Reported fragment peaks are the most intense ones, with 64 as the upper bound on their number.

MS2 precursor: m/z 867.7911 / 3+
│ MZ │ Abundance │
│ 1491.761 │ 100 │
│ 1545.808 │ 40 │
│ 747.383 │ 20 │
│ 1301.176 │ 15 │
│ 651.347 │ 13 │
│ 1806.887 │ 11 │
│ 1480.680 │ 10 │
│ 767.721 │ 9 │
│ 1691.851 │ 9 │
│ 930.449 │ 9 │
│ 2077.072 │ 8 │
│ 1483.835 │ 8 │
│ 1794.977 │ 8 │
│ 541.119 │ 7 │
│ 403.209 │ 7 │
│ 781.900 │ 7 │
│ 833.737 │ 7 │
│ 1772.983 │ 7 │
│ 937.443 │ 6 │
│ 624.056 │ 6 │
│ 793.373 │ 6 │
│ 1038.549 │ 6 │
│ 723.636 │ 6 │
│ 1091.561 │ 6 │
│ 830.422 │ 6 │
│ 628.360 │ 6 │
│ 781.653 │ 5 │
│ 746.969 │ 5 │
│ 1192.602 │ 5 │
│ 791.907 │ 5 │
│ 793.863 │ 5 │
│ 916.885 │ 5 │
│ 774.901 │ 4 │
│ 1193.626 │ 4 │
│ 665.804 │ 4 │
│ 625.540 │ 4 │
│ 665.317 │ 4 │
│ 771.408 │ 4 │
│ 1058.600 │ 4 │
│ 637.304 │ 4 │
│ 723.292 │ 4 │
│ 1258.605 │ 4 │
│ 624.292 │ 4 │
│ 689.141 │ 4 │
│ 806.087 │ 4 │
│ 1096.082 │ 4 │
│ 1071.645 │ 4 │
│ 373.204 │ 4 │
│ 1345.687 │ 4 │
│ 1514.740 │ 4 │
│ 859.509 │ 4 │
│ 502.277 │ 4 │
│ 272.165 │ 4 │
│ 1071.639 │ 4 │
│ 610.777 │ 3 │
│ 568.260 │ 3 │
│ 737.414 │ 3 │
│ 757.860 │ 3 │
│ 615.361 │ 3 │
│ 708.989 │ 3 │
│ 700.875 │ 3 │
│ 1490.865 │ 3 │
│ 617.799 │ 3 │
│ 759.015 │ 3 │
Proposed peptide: NGGAILGVIDGFSPLGVETEEDKRK
Probability correct: 0.60
Measured neutral mass: 2600.351 Da
Peak annotations: y12++ (700.875), y19++ (1038.549), prec++ (1301.176), y15+ (1691.851), y16+ (1806.887)

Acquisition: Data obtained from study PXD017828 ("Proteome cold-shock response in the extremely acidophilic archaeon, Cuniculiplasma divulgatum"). The sample derives from Cuniculiplasma divulgatum. Conditions of this sample: strain: S5 (JCM 30642T); material: cells; medium: modified DSMZ medium 88. Proteins were digested with trypsin.